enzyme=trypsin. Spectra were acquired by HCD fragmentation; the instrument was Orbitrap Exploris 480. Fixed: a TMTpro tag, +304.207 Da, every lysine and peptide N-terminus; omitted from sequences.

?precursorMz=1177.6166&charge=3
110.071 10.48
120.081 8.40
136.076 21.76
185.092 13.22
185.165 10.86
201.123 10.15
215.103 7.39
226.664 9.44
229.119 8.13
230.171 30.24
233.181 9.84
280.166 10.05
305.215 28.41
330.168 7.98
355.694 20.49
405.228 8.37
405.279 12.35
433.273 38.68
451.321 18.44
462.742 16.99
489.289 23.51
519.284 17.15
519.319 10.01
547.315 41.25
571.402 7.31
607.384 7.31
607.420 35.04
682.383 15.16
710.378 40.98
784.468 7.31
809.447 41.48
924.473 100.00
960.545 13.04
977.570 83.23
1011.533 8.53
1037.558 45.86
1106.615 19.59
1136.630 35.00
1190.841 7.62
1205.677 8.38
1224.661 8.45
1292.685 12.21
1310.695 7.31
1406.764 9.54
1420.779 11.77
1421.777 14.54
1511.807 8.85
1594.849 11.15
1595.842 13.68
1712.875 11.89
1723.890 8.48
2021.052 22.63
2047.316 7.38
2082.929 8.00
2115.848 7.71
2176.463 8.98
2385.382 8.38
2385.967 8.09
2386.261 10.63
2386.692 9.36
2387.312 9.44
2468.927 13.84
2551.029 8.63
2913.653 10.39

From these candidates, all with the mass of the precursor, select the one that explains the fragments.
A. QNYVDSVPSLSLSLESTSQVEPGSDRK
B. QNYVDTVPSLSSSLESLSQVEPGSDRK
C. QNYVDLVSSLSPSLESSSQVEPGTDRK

C, which is QNYVDLVSSLSPSLESSSQVEPGTDRK.

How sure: 99%
Peak identities: immonium Y (136.076) | internal SP (185.092) | internal SL (201.123) | internal VD (215.103) | internal DL (229.119) | whole tag (305.215) | internal SLE (330.168) | a1 (405.279) | b1 (433.273) | y1 (451.321) | y6 2+ (489.289) | a2 (519.319) | b2 (547.315) | y2 (607.420) | a3 (682.383) | b3 (710.378) | b4 (809.447) | b5 (924.473) | y6-NH3 (960.545) | y6 (977.570) | b6 (1037.558) | y7 (1106.615) | b7 (1136.630) | y8 (1205.677) | b9-H2O (1292.685) | b9 (1310.695) | b10-NH3 (1406.764) | y10 (1420.779) | y10 M+1 (1421.777) | y12 (1594.849) | y12 M+1 (1595.842) | y13 (1723.890) | y16 (2021.052)